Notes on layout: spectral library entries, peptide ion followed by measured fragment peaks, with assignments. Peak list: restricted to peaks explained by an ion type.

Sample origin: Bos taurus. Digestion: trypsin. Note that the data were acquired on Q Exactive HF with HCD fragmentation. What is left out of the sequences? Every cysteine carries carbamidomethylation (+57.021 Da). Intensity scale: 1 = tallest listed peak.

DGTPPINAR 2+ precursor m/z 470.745
667.385: 0.89 y6
570.334: 1.00 y5
473.285: 0.13 y4
334.198: 0.79 y6^2
325.189: 0.26 int(PIN)
285.671: 0.28 y5^2
246.156: 0.27 y2
175.119: 0.52 y1
173.055: 0.15 b2
158.092: 0.12 y1-NH3
Estimated confidence: 0.99

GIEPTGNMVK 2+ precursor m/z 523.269
875.430: 0.14 y8
746.384: 0.72 y7
649.329: 0.25 y6
548.286: 0.21 y5
373.697: 0.16 y7^2
171.113: 0.55 b2
147.113: 0.45 y1
143.118: 1.00 a2
130.086: 0.20 y1-NH3
129.102: 0.37 y1-H2O
Estimated confidence: 0.99

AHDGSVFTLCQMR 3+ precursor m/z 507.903
808.383: 0.11 y6
707.331: 0.21 y5
594.246: 0.38 y4
567.254: 0.10 b6
562.283: 0.10 y9-H2O^2
209.105: 0.11 b2
175.119: 0.19 y1
120.081: 1.00 imm F
110.072: 0.14 imm H
Estimated confidence: 0.99